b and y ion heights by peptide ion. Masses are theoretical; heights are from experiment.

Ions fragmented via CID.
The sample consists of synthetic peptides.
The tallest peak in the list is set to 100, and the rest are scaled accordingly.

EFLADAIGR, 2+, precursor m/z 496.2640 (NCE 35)
-----
175.119 / 3.0 [y1]
232.140 / 100.0 [y2]
277.118 / 11.0 [b2]
345.224 / 42.0 [y3]
358.208 / 20.0 [y7^2]
390.202 / 8.0 [b3]
416.262 / 50.0 [y4]
461.239 / 6.0 [b4]
531.289 / 77.0 [y5]
576.266 / 3.0 [b5]
602.326 / 48.0 [y6]
647.304 / 3.0 [b6]
715.410 / 25.0 [y7]
760.388 / 5.0 [b7]
817.409 / 1.0 [b8]
-----

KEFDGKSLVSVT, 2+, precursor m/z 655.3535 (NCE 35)
-----
219.134 / 2.0 [y2]
258.145 / 3.0 [b2]
306.166 / 3.0 [y3]
405.213 / 11.0 [b3]
453.240 / 3.0 [b8^2]
502.774 / 26.0 [b9^2]
518.318 / 2.0 [y5]
520.240 / 42.0 [b4]
546.290 / 24.0 [b10^2]
577.262 / 4.0 [b5]
595.824 / 100.0 [b11^2]
605.350 / 7.0 [y6]
705.357 / 17.0 [b6]
733.445 / 2.0 [y7]
790.467 / 27.0 [y8]
792.389 / 3.0 [b7]
905.473 / 19.0 [b8]
1004.541 / 49.0 [b9]
1052.562 / 15.0 [y10]
1091.573 / 9.0 [b10]
1181.605 / 18.0 [y11]
1190.642 / 1.0 [b11]
-----

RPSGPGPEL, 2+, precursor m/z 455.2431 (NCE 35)
-----
132.102 / 3.0 [y1]
254.161 / 28.0 [b2]
325.174 / 15.0 [b7^2]
341.193 / 8.0 [b3]
358.197 / 15.0 [y3]
389.696 / 100.0 [b8^2]
398.215 / 8.0 [b4]
415.219 / 2.0 [y4]
495.267 / 2.0 [b5]
512.271 / 9.0 [y5]
552.289 / 26.0 [b6]
569.293 / 8.0 [y6]
656.325 / 15.0 [y7]
778.384 / 40.0 [b8]
-----

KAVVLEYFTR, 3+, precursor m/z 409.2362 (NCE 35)
-----
175.119 / 7.0 [y1]
199.642 / 3.0 [b4^2]
200.139 / 1.0 [b2]
212.121 / 14.0 [y3^2]
256.184 / 18.0 [b5^2]
276.167 / 31.0 [y2]
293.653 / 100.0 [y4^2]
299.208 / 7.0 [b3]
320.705 / 72.0 [b6^2]
358.174 / 18.0 [y5^2]
398.276 / 46.0 [b4]
402.237 / 25.0 [b7^2]
423.235 / 90.0 [y3]
464.250 / 3.0 [y7^2]
475.771 / 13.0 [b8^2]
511.360 / 57.0 [b5]
513.785 / 4.0 [y8^2]
526.295 / 5.0 [b9^2]
586.298 / 97.0 [y4]
640.403 / 96.0 [b6]
715.341 / 12.0 [y5]
803.466 / 9.0 [b7]
-----

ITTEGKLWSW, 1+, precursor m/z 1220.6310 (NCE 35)
-----
445.229 / 4.0 [b4]
502.251 / 2.0 [b5]
630.346 / 28.0 [b6]
719.388 / 5.0 [y5]
743.430 / 63.0 [b7]
776.409 / 23.0 [y6]
905.452 / 6.0 [y7]
929.509 / 100.0 [b8]
1006.499 / 11.0 [y8]
1016.541 / 83.0 [b9]
1107.547 / 4.0 [y9]
-----

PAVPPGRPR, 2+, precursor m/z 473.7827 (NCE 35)
-----
169.097 / 19.0 [b2]
175.119 / 4.0 [y1]
268.166 / 8.0 [b3]
272.172 / 4.0 [y2]
291.677 / 6.0 [y5^2]
340.204 / 100.0 [y6^2]
365.218 / 10.0 [b4]
386.727 / 3.0 [b8^2]
389.738 / 47.0 [y7^2]
425.256 / 3.0 [y8^2]
428.273 / 2.0 [y3]
462.271 / 20.0 [b5]
485.294 / 2.0 [y4]
519.293 / 1.0 [b6]
582.347 / 13.0 [y5]
675.394 / 4.0 [b7]
679.400 / 40.0 [y6]
772.446 / 2.0 [b8]
778.468 / 2.0 [y7]
849.505 / 1.0 [y8]
-----

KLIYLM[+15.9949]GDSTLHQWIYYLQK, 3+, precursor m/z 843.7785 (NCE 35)
-----
275.171 / 3.8 [y2]
355.270 / 9.6 [b3]
388.255 / 9.6 [y3]
518.334 / 15.4 [b4]
519.270 / 3.8 [b9^2]
551.319 / 19.2 [y4]
571.306 / 3.8 [y8^2]
631.418 / 17.3 [b5]
639.835 / 28.9 [y9^2]
694.866 / 17.3 [b12^2]
696.377 / 15.4 [y10^2]
714.382 / 40.4 [y5]
746.901 / 1.9 [y11^2]
758.895 / 61.5 [b13^2]
778.453 / 11.5 [b6]
790.417 / 65.4 [y12^2]
827.466 / 32.7 [y6]
835.475 / 15.4 [b7]
851.935 / 9.6 [b14^2]
876.441 / 28.9 [y14^2]
908.477 / 38.5 [b15^2]
950.502 / 67.3 [b8]
990.008 / 42.3 [b16^2]
1006.501 / 46.1 [y16^2]
1013.545 / 59.6 [y7]
1037.534 / 3.8 [b9]
1071.540 / 40.4 [b17^2]
1088.033 / 100.0 [y17^2]
1128.082 / 17.3 [b18^2]
1138.581 / 7.7 [b10]
1141.604 / 38.5 [y8]
1144.575 / 100.0 [y18^2]
1192.111 / 36.5 [b19^2]
1201.117 / 78.9 [y19^2]
1251.665 / 26.9 [b11]
1278.663 / 13.5 [y9]
1388.724 / 11.5 [b12]
1579.827 / 3.8 [y12]
-----

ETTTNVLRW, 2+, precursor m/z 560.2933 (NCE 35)
-----
205.097 / 41.0 [y1]
231.098 / 4.8 [b2]
361.198 / 86.8 [y2]
394.724 / 3.6 [y6^2]
433.193 / 3.6 [b4]
445.248 / 13.3 [y7^2]
458.248 / 14.5 [b8^2]
474.282 / 100.0 [y3]
495.772 / 2.4 [y8^2]
547.236 / 6.0 [b5]
573.351 / 28.9 [y4]
646.304 / 10.8 [b6]
687.394 / 26.5 [y5]
759.388 / 13.3 [b7]
788.441 / 12.0 [y6]
889.489 / 13.3 [y7]
915.489 / 51.8 [b8]
990.537 / 1.2 [y8]
-----

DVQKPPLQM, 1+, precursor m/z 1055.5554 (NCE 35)
-----
391.201 / 1.0 [y3]
488.254 / 3.0 [y4]
568.309 / 4.0 [b5]
585.307 / 100.0 [y5]
713.401 / 13.0 [y6]
778.446 / 5.0 [b7]
841.460 / 2.0 [y7]
906.504 / 16.0 [b8]
940.528 / 7.0 [y8]
-----

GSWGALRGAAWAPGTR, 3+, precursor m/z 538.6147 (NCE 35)
-----
215.624 / 10.0 [y4^2]
251.143 / 2.0 [y5^2]
333.188 / 3.0 [y3]
344.182 / 12.0 [y6^2]
364.696 / 4.0 [b7^2]
379.701 / 8.0 [y7^2]
388.162 / 2.0 [b4]
415.219 / 3.0 [y8^2]
428.725 / 17.0 [b9^2]
430.241 / 78.0 [y4]
443.730 / 4.0 [y9^2]
459.199 / 3.0 [b5]
464.243 / 32.0 [b10^2]
501.278 / 35.0 [y5]
521.781 / 8.0 [y10^2]
557.283 / 38.0 [b11^2]
572.283 / 2.0 [b6]
578.323 / 15.0 [y11^2]
592.802 / 100.0 [b12^2]
613.841 / 9.0 [y12^2]
641.328 / 3.0 [b13^2]
642.352 / 24.0 [y13^2]
669.839 / 1.0 [b14^2]
687.357 / 24.0 [y6]
720.363 / 3.0 [b15^2]
728.384 / 3.0 [b7]
735.392 / 3.0 [y14^2]
758.394 / 12.0 [y7]
778.908 / 1.0 [y15^2]
856.442 / 6.0 [b9]
886.453 / 2.0 [y9]
927.480 / 11.0 [b10]
1113.559 / 2.0 [b11]
1184.596 / 4.0 [b12]
-----

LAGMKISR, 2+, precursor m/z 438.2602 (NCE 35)
-----
175.119 / 3.0 [y1]
185.128 / 10.0 [b2]
242.150 / 12.0 [b3]
252.169 / 4.0 [y4^2]
262.151 / 10.0 [y2]
317.689 / 3.0 [y5^2]
346.200 / 100.0 [y6^2]
373.190 / 5.0 [b4]
375.235 / 28.0 [y3]
381.718 / 93.0 [y7^2]
501.285 / 2.0 [b5]
503.330 / 36.0 [y4]
614.369 / 4.0 [b6]
634.370 / 9.0 [y5]
691.392 / 55.0 [y6]
701.401 / 3.0 [b7]
762.429 / 7.0 [y7]
-----

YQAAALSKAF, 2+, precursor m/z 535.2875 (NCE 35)
-----
166.086 / 11.0 [y1]
237.123 / 11.0 [y2]
292.129 / 56.0 [b2]
363.166 / 24.0 [b3]
365.218 / 9.0 [y3]
417.229 / 8.0 [b8^2]
434.203 / 14.0 [b4]
452.250 / 55.0 [y4]
453.756 / 13.0 [y9^2]
505.241 / 14.0 [b5]
565.334 / 25.0 [y5]
618.325 / 16.0 [b6]
636.372 / 31.0 [y6]
705.357 / 7.0 [b7]
707.409 / 29.0 [y7]
778.446 / 100.0 [y8]
833.452 / 17.0 [b8]
904.489 / 35.0 [b9]
906.504 / 1.0 [y9]
-----

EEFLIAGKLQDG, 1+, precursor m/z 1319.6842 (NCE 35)
-----
406.161 / 3.0 [b3]
519.245 / 5.0 [b4]
560.304 / 6.0 [y5]
617.325 / 18.0 [y6]
632.329 / 5.0 [b5]
688.362 / 25.0 [y7]
703.366 / 6.0 [b6]
760.388 / 5.0 [b7]
801.446 / 10.0 [y8]
888.483 / 10.0 [b8]
914.531 / 4.0 [y9]
1001.567 / 54.0 [b9]
1061.599 / 14.0 [y10]
1129.625 / 37.0 [b10]
1190.642 / 5.0 [y11]
1244.652 / 100.0 [b11]
-----